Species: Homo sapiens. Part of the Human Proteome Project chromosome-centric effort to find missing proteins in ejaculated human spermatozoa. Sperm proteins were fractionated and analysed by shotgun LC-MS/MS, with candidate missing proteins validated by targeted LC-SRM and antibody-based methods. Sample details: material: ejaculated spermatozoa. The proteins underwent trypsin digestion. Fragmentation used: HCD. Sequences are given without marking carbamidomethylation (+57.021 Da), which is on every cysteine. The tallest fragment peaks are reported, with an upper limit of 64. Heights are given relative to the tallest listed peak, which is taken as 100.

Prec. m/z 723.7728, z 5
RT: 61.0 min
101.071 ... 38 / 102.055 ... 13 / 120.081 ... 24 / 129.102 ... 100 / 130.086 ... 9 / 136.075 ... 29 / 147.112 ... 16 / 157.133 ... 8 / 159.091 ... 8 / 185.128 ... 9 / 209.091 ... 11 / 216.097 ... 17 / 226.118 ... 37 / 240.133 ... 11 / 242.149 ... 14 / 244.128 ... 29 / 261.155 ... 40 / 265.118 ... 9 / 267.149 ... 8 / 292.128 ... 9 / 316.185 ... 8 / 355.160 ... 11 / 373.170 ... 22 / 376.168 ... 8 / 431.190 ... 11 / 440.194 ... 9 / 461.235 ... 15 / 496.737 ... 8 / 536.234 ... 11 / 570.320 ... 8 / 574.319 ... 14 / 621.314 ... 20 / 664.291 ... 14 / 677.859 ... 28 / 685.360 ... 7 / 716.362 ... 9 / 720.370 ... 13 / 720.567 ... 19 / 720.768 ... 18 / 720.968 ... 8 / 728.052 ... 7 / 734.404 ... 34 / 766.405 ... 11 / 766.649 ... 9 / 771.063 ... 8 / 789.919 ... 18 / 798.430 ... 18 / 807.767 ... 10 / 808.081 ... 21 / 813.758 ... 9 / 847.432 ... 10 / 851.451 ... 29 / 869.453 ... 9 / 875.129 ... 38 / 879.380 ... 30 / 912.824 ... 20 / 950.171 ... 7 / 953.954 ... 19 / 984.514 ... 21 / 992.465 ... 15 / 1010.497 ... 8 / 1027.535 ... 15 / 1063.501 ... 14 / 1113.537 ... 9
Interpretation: DKEYQSQIALQEKESEIQLLKEHLCLAENK
How sure: confident
Modified residues: only the fixed ones | Chemical formula: C156H256N42O54S | Calculated monoisotopic mass: 3613.8298 Da | Error: -0.6 ppm | Species: Homo sapiens | Residues the ladder does not order: D1-K2, E14-E16, E22-H23, L24-C25, A27-E28
Explained peaks: 129.102 y1-H2O, 261.155 y2, 101.071 imm. Q, 875.129 y22^3, 226.118 b2-H2O, 734.404 y12^2, 879.380 b7, 851.451 y21^3, 136.075 imm. Y, 244.128 b2, 677.859 y11^2, 373.170 b3, 984.514 y25^3, 621.314 y10^2, 912.824 y23^3, 720.567 p-NH3^5+i, 953.954 b16^2, 789.919 y13-NH3^2, 720.768 p-NH3^5+2i, 798.430 y13^2, 216.097 internal QS, 147.112 y1, 992.465 b8, 461.235 y4, 1027.535 y17^2, 664.291 b5, 574.319 y5, 242.149 internal QI, 1063.501 b9, 102.055 imm. E, 720.370 p-NH3^5, 355.160 b3-H2O, 431.190 b7-H2O^2, 536.234 b4, 847.432 y7, 292.128 internal YQ, 130.086 y1-NH3, 185.128 internal IA, 440.194 b7^2, 813.758 y20^3, 1113.537 y9, 720.968 p-NH3^5+3i, 157.133 internal IA-CO, 771.063 y19^3, 1010.497 b17^2, 496.737 b8^2, 570.320 y14^3, 376.168 b6^2, 685.360 y17^3, 728.052 y18^3